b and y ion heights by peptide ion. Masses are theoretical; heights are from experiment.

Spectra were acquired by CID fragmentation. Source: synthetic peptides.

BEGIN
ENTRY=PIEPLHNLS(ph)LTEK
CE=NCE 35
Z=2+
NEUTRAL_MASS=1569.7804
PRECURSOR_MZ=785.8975
# mz, Rel. Int., annotation
340.187, 3, b3
377.203, 1, y3
490.287, 1, y4
541.258, 2, b9^2
597.800, 3, b10^2
616.308, 1, y10^2
657.286, 2, y5
687.382, 3, b6
737.371, 100, y12^2
1231.608, 3, y10
END

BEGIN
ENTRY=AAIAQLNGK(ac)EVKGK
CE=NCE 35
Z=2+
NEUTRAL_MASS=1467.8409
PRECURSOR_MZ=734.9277
# mz, Rel. Int., annotation
256.166, 14, b3
327.203, 17, b4
332.229, 17, y3
394.237, 1, y7^2
431.298, 19, y4
451.259, 3, y8^2
455.261, 49, b5
507.801, 4, y9^2
519.783, 16, b10^2
560.340, 19, y5
568.345, 14, b6
569.317, 11, b11^2
571.830, 15, y10^2
607.349, 64, y11^2
633.364, 17, b12^2
661.875, 33, b13^2
663.891, 47, y12^2
682.388, 6, b7
699.409, 13, y13^2
739.410, 17, b8
787.467, 41, y7
901.510, 100, y8
909.515, 10, b9
1014.594, 80, y9
1038.558, 18, b10
1137.626, 33, b11
1142.653, 38, y10
1213.690, 31, y11
1265.721, 13, b12
1322.743, 12, b13
1326.774, 1, y12
END

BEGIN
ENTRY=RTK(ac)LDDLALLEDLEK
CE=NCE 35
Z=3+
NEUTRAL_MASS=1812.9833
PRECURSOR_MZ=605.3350
# mz, Rel. Int., annotation
258.156, 2, b2
276.155, 6, y2
317.158, 3, y5^2
373.700, 2, y6^2
386.203, 3, b6^2
389.239, 2, y3
430.242, 26, y7^2
442.745, 11, b7^2
465.761, 9, y8^2
478.264, 64, b8^2
504.266, 17, y4
522.303, 2, y9^2
534.806, 88, b9^2
541.346, 4, b4
579.816, 2, y10^2
591.348, 100, b10^2
633.309, 74, y5
656.373, 30, b5
713.383, 19, b12^2
746.393, 77, y6
769.925, 23, b13^2
771.400, 9, b6
834.446, 51, b14^2
859.477, 29, y7
884.484, 8, b7
930.514, 10, y8
955.521, 31, b8
1068.605, 11, b9
END

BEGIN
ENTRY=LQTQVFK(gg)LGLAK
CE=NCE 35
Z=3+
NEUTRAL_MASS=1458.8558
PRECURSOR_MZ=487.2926
# mz, Rel. Int., annotation
218.150, 3, y2
242.150, 11, b2
331.234, 2, y3
343.198, 2, b3
372.242, 8, y6^2
388.255, 19, y4
445.777, 24, y7^2
471.256, 8, b4
495.311, 3, y8^2
501.340, 21, y5
536.811, 1, b8^2
559.340, 2, y9^2
570.325, 9, b5
609.864, 100, y10^2
657.382, 4, b11^2
673.893, 16, y11^2
717.393, 3, b6
743.477, 7, y6
890.546, 4, y7
989.614, 3, y8
END